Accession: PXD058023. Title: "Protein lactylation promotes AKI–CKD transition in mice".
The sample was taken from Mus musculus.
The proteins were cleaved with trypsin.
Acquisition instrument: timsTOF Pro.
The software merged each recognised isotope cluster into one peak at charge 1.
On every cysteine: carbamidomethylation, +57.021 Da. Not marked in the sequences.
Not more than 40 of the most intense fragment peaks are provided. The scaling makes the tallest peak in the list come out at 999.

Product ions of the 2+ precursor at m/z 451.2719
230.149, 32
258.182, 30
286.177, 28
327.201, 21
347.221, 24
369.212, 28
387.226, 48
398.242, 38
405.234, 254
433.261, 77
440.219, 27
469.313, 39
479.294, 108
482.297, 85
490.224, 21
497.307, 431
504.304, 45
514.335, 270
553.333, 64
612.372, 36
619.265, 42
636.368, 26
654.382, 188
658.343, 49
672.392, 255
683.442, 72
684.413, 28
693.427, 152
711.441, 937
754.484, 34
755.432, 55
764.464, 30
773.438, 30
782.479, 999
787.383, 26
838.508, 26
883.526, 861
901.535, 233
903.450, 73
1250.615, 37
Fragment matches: 230.15 (b2); 258.18 (int. K[hydroxyisobutyryl]A-28); 286.18 (int. K[hydroxyisobutyryl]A); 327.20 (b3); 347.22 (b6-18^2); 369.21 (int. TPAV); 387.23 (y7^2); 398.24 (b4); 405.23 (y3); 469.31 (a5); 479.29 (b5-18); 482.30 (int. PAVK[hydroxyisobutyryl]); 497.31 (b5); 504.30 (y4); 553.33 (int. PAVK[hydroxyisobutyryl]A); 654.38 (y6-18); 672.39 (y6); 683.44 (a6); 693.43 (b6-18); 711.44 (b6); 754.48 (a7); 755.43 (y7-18); 764.46 (b7-18); 773.44 (y7); 782.48 (b7); 901.54 (p)
Top hit: KTPAVK[hydroxyisobutyryl]AT [90%]
Mods: hydroxyisobutyrylation on K6 | Molecular formula: C40H72N10O13 | Calculated mass: 900.5280 Da | Error: +1.3 ppm | Share of listed intensity explained: 73% | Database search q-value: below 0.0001 | Protein match: ATP synthase F(0) complex subunit k, mitochondrial (Atp5mk, Q78IK2) | Neutral mass: 900.529 Da | Order not shown by the fragments: none